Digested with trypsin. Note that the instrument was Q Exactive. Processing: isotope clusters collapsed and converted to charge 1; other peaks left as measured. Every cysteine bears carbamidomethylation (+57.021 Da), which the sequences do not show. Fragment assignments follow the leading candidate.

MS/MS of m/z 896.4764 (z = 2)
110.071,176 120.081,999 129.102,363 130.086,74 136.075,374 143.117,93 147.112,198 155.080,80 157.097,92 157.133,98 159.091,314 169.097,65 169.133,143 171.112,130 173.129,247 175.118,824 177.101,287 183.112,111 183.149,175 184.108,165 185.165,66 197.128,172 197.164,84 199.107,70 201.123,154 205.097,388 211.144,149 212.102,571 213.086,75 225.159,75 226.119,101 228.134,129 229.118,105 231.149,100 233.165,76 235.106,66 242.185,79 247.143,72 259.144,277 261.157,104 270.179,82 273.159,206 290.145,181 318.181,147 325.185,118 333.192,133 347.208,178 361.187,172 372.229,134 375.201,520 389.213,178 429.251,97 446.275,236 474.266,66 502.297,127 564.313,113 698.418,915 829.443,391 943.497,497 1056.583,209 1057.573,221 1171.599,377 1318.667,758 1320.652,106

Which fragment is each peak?
y1 (175.12), y2 (290.15), y3 (389.21), y4 (502.30), y6 (698.42), y8 (943.50), y9 (1056.58), y10 (1171.60), y11 (1318.67), b2 (205.10), b3 (318.18), b4 (375.20), b5 (474.27), a2 (177.10), a4 (347.21), a5 (446.28), int(GV-CO) (129.10), int(IG-CO) (143.12), int(GV) (157.10), int(PV-CO) (169.13), int(IG) (171.11), int(PV) (197.13), int(DL-CO) (201.12), int(LN) (228.13), int(DL) (229.12), int(FI-CO) (233.17), int(VF) (247.14), int(FI) (261.16), int(IGV) (270.18), imm(F) (120.08)

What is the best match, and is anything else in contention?
GFIGVFDLNMPVIVDR - 0.99

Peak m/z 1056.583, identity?
m/z 1056.583 is assigned as y9, that is, the last 9 residues (LNMPVIVDR), charge 1+.